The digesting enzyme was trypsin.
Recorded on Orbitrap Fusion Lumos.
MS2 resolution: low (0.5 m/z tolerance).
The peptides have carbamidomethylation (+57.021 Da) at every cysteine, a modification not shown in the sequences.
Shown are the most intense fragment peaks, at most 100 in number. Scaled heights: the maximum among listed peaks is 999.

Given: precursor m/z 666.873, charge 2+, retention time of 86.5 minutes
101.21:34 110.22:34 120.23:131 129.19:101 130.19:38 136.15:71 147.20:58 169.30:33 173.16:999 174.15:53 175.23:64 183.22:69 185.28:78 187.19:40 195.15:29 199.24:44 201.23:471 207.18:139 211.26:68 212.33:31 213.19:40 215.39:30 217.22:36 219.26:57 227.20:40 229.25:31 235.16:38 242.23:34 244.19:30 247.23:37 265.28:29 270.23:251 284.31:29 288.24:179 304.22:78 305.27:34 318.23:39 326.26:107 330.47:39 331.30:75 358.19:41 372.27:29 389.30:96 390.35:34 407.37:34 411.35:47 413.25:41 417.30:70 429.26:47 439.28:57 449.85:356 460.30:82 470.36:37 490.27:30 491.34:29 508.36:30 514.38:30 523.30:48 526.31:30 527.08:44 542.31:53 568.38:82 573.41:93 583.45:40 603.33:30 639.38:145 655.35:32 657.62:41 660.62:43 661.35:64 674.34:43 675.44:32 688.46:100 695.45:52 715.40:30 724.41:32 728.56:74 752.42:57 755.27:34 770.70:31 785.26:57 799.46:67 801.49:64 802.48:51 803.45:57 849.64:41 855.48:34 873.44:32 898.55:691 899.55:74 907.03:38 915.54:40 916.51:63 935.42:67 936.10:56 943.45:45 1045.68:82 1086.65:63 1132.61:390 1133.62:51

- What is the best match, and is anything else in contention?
    TVSFPIDIEALK 99%

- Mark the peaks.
  - 120.23: F immonium
- 129.19: y1-H2O
- 147.20: y1
- 173.16: a2
- 183.22: b2-H2O
- 201.23: b2
- 242.23: y2-H2O
- 270.23: b3-H2O
- 288.24: b3
- 331.30: y3
- 407.37: a4
- 417.30: b4-H2O
- 449.85: y8²⁺
- 460.30: y4
- 573.41: y5
- 688.46: y6
- 801.49: y7
- 855.48: b8-H2O
- 873.44: b8
- 898.55: y8
- 899.55: y8 M+1
- 1045.68: y9
- 1132.61: y10
- 1133.62: y10 M+1

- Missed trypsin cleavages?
  Zero.

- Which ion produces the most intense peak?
  You are looking at a2 at m/z 173.16, which corresponds to the first 2 residues (TV), charge 1+, minus CO.

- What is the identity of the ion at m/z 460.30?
  The ion y4 accounts for m/z 460.30: the last 4 residues (EALK), charge 1+.

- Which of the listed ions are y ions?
  y1, y3, y4, y5, y6, y7, y8, y9 and y10.